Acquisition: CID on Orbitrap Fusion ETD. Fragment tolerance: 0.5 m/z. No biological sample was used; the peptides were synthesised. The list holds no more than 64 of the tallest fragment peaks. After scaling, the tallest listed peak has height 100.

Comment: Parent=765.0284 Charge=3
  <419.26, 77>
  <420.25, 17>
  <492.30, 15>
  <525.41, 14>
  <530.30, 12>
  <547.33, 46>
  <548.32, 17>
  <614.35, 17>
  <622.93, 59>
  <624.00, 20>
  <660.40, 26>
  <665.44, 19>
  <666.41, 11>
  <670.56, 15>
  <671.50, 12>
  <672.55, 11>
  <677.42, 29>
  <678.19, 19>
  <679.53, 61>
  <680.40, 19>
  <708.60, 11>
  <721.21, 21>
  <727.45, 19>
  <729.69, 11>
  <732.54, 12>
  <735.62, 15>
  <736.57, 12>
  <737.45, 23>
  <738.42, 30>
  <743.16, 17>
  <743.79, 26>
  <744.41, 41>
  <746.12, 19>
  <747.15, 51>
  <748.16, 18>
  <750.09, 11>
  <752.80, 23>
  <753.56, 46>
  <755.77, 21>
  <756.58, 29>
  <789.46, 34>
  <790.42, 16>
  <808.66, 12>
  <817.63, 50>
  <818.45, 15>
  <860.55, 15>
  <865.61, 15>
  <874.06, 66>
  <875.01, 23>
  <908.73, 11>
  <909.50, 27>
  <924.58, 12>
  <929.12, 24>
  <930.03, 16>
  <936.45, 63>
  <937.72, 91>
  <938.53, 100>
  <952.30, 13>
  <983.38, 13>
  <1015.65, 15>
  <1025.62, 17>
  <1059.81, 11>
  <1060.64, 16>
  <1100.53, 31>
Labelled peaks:
b16^2+: 937.72
y3: 419.26
b15^2+: 874.06
y7: 936.45
b12^2+: 679.53
b11^2+: 622.93
b14^2+: 817.63
y4: 547.33
y6: 789.46
y5: 660.40
b16-H2O^2+: 929.12
b13^2+: 752.80
y4 isotope: 548.32
y3 isotope: 420.25
y6 isotope: 790.42
b9^2+: 492.30
y8^2+: 525.41
b9: 983.38
y4-NH3: 530.30
Best match: PGEQEHSFAFNIM[+15.9949]EIQPFR (very strong)
Modifications: oxidation on M13 | Molecular formula: C103H149N27O31S | Calculated mass: 2292.0634 Da | Mass error: +0.0 ppm | Intensity explained: 43% | Cleavages seen: 7 of 18 | Residues the ladder does not order: P1-A9, F10-N11, P17-R19